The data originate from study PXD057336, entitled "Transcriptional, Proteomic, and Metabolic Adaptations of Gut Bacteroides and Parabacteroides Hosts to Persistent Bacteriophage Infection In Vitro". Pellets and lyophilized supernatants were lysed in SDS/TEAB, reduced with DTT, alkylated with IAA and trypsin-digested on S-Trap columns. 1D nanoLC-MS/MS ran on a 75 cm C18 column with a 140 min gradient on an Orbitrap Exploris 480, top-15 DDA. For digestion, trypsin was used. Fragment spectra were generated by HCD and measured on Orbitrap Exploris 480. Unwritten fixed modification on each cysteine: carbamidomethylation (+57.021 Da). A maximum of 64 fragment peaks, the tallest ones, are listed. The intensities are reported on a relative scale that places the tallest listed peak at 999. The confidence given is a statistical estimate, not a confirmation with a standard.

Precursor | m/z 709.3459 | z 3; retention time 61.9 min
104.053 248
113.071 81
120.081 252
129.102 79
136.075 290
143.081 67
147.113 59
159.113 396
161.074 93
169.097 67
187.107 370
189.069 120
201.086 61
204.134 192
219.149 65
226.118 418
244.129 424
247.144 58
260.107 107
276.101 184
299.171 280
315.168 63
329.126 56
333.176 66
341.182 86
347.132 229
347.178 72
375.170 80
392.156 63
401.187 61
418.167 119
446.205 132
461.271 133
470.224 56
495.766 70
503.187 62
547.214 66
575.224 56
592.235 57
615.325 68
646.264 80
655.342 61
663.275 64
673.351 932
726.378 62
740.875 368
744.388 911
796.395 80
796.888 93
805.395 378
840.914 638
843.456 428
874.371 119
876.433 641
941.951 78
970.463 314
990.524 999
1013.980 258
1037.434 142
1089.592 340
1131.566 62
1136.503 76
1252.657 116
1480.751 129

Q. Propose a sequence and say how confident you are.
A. VSGMAAEGGNYVFVAPDKEGK, 0.99

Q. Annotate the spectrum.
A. 104.053 = immonium M | 120.081 = immonium F | 129.102 = y1-H2O+ | 136.075 = immonium Y | 143.081 = internal AA | 147.113 = y1+ | 159.113 = a2+ | 161.074 = internal GM-CO | 169.097 = b2-H2O+ | 187.107 = b2+ | 189.069 = internal GM | 201.086 = internal AE | 204.134 = y2+ | 219.149 = internal VF-CO | 226.118 = b3-H2O+ | 244.129 = b3+ | 247.144 = internal VF | 260.107 = internal GMA | 276.101 = internal SGM | 315.168 = y3-H2O+ | 333.176 = y3+ | 341.182 = internal PDK | 375.170 = b4+ | 392.156 = internal GGNY | 446.205 = b5+ | 461.271 = y4+ | 470.224 = internal PDKE | 495.766 = y9++ | 655.342 = y6-H2O+ | 673.351 = y6+ | 726.378 = y7-H2O+ | 740.875 = y14++ | 744.388 = y7+ | 796.395 = y15-H2O++ | 796.888 = y15-NH3++ | 805.395 = y15++ | 840.914 = y16++ | 843.456 = y8+ | 874.371 = b10+ | 876.433 = y17++ | 941.951 = y18++ | 970.463 = y19++ | 990.524 = y9+ | 1013.980 = y20++ | 1037.434 = b11+ | 1089.592 = y10+ | 1136.503 = b12+ | 1252.657 = y11+ | 1480.751 = y14+

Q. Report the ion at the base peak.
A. The ion observed at m/z 990.524 is y9+. It represents the last 9 residues (FVAPDKEGK), charge 1+.

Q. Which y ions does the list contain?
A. y1, y2, y3, y4, y6, y7, y8, y9, y10, y11, y14, y15, y16, y17, y18, y19 and y20.

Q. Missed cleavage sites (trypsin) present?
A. 1, after K18.

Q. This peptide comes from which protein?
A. DUF5017 domain-containing protein (DWZ32_12155, A0AB37MBX6, Bacteroides intestinalis), residues 208 to 228; number of other genes with the same peptide: 2.